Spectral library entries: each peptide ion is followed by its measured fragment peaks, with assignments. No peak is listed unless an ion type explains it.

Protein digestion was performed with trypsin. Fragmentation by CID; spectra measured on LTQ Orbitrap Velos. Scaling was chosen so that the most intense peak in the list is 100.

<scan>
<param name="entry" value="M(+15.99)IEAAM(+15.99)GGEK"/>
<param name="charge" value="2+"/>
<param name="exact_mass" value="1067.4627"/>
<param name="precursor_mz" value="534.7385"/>
<mz_values>390.171 391.169 473.241 608.264 679.288 790.364 808.339 921.442</mz_values>
<intensity_values>34.35 5.33 6.77 29.66 58.84 6.37 100.00 3.62</intensity_values>
<label>"b3" "b3+i" "y5-64" "y6" "b6" "y8-18" "y8" "y9"</label>
</scan>
Probability correct: 99%